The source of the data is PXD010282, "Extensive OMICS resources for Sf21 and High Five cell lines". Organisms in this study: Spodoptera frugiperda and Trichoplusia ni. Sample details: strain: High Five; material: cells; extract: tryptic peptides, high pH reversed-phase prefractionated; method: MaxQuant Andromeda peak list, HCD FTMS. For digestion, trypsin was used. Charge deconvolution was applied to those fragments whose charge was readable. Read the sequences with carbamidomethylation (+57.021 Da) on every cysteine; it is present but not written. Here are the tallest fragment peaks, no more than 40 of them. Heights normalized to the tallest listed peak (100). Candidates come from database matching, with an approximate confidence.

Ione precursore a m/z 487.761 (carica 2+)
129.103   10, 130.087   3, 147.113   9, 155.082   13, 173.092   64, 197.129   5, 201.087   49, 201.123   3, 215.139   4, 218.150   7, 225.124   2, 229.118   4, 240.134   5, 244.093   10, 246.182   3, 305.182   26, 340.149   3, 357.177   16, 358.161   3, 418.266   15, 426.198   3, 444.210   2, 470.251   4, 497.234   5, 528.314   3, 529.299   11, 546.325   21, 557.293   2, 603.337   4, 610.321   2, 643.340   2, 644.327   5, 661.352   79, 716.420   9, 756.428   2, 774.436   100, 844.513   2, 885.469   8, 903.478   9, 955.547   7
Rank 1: AEIDQLSAK (0.99)
Modified residues: none | Molecular formula: C41H71N11O16 | Calculated monoisotopic mass: 973.5080 Da | From protein: Myosin heavy chain 95F isoform X1 (LOC113500466, A0A7E5W9C5) | Protein's organism: Trichoplusia ni
Peak annotations: 774.44 is y7; 661.35 is y6; 173.09 is a2; 201.09 is b2; 305.18 is y3; 546.33 is y5; 357.18 is internal IDQ; 418.27 is y4; 529.30 is y5-NH3; 129.10 is y1-H2O; 244.09 is internal DQ; 147.11 is y1; 903.48 is y8; 885.47 is y8-H2O; 218.15 is y2; 644.33 is y6-NH3; 229.12 is internal ID; 358.16 is internal EID; 130.09 is y1-NH3; 528.31 is y5-H2O; 340.15 is internal EID-H2O; 201.12 is y2-NH3; 444.21 is internal DQLS; 756.43 is y7-H2O; 643.34 is y6-H2O